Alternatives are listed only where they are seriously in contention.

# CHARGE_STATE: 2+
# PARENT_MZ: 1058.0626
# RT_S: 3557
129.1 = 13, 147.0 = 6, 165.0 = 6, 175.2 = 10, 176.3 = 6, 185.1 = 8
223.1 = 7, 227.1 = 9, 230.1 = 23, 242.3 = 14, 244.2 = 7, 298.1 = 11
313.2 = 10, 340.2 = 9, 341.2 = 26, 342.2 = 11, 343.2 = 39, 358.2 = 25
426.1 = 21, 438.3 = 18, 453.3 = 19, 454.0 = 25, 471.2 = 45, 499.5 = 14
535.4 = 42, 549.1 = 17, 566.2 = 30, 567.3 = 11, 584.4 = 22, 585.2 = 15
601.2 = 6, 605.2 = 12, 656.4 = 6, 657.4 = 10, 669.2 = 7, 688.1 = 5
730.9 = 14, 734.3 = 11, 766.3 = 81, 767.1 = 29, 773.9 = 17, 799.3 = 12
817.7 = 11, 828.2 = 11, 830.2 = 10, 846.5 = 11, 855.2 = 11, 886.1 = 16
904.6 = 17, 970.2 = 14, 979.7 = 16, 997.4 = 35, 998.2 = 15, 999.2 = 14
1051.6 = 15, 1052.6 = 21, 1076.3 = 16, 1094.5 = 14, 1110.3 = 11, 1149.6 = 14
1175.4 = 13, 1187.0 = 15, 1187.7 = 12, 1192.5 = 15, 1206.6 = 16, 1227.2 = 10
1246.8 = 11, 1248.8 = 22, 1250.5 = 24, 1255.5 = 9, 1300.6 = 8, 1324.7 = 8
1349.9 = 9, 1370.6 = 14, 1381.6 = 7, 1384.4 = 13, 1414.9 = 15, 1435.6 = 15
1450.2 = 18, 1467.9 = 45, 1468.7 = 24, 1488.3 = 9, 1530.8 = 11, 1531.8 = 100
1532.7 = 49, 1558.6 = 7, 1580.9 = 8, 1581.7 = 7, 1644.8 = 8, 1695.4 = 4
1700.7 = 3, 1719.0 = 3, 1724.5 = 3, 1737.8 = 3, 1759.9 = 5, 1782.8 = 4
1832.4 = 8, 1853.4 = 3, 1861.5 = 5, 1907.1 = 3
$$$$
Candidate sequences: {"QTGAILPPSPQM[+15.9949]EITPPPPK": "secure"}
Monoisotopic mass: 2114.1082 Da
Error: +1.2 ppm
Share of listed intensity explained: 37%
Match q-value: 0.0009
Neutral mass: 2114.111 Da
Peak identities:
y_14 1531.8
y_14^2 766.3
y_14 isotope 1532.7
b_5 471.2
y_5 535.4
b_6-H2O 566.2
y_3 341.2
b_4 358.2
y_11 1250.5
b_2 230.1
b_6 584.4
b_5-H2O 453.3
y_4 438.3
y_1-H2O 129.1
y_2-NH3 227.1
b_4-H2O 340.2
b_15 1580.9
y_15 1644.8
b_15 isotope 1581.7
y_2 244.2
y_12^2 669.2
y_1 147.0

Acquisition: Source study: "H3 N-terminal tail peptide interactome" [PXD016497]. Material from Xenopus laevis was analysed. Sample conditions: material: egg extract; extract: biotinylated H3.3 N-terminal tail peptide pull-down, streptavidin beads. The protease here was trypsin. Fragmentation was carried out by HCD, with Orbitrap Fusion as the instrument. Expect fragment mass errors of up to 0.5 m/z.